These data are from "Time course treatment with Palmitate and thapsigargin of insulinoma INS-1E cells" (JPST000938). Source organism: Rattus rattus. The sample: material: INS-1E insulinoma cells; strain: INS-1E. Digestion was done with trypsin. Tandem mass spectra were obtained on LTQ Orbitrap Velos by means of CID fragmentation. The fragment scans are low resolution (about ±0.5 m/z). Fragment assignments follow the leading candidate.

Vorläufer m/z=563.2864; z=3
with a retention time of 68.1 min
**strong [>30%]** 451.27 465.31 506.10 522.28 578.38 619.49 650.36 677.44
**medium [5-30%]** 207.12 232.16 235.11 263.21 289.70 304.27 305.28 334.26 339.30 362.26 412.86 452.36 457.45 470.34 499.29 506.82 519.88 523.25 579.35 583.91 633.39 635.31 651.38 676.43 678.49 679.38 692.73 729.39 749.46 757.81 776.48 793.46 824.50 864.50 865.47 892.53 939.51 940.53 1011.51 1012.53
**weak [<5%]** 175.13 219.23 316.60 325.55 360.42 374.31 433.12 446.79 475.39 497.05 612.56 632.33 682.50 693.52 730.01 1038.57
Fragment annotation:
- y1, 175.13
- y2, 304.27
- b3++, 339.30
- b4++, 412.86
- y3, 451.27
- y3 M+1, 452.36
- b1, 465.31
- b5++, 470.34
- y8++, 506.10
- b6++, 519.88
- y4, 522.28
- y4 M+1, 523.25
- b2, 578.38
- b2 M+1, 579.35
- b7++, 583.91
- y10++, 612.56
- b8++, 619.49
- y5-H2O, 632.33
- y5-NH3, 633.39
- y5, 650.36
- y5 M+1, 651.38
- b3, 677.44
- b3 M+1, 678.49
- y6, 749.46
- b10++, 757.81
- b4, 824.50
- y7, 864.50
- y7 M+1, 865.47
- b5, 939.51
- b5 M+1, 940.53
- y8, 1011.51
- y8 M+1, 1012.53
- b6, 1038.57
Suggested sequence: [+304.2054]-C[+57.0215]LVM[+15.9949]DVQAFER (confidence 99%)
PTMs: an iTRAQ 8-plex tag on the N-terminus, carbamidomethylation on C1 and oxidation on M4
Chemical formula: C65[13C]7H118N19[15N]O22S2
Precursor mass error: -0.1 ppm
Bonds covered: 10 of 10
Protein: cAMP-dependent protein kinase type II-alpha regulatory subunit (Prkar2a, P12368)
Order taken from the database: none